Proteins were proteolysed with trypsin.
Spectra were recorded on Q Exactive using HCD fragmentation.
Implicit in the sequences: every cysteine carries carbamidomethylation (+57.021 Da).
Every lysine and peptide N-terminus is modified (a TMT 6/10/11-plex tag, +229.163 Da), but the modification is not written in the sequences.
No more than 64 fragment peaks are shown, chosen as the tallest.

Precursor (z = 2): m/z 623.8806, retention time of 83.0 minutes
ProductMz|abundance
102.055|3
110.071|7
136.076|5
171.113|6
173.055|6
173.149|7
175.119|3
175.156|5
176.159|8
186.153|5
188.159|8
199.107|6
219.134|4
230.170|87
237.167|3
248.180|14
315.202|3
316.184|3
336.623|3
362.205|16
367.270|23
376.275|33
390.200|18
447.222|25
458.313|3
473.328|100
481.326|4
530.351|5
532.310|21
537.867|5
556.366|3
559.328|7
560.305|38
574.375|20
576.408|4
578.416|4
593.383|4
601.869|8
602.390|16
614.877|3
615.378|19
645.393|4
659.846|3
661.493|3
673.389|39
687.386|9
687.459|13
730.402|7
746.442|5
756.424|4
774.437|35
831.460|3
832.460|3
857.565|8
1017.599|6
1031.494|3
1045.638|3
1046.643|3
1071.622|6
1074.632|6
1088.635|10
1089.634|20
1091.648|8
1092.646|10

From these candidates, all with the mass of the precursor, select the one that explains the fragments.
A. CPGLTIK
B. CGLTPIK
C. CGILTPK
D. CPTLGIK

Option C.

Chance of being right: 99%
What each peak is: 473.33 = y2+ | 230.17 = cleaved tag | 673.39 = b4+ | 560.31 = b3+ | 774.44 = b5+ | 376.28 = y1+ | 447.22 = b2+ | 532.31 = a3+ | 574.38 = y3+ | 390.20 = b1+ | 362.21 = a1+ | 687.46 = y4+ | 857.57 = y6+ | 171.11 = internal GI | 199.11 = internal TP | 746.44 = a5+ | 645.39 = a4+ | 756.42 = b5-H2O+ | 556.37 = y3-H2O+ | 614.88 = precursor-H2O++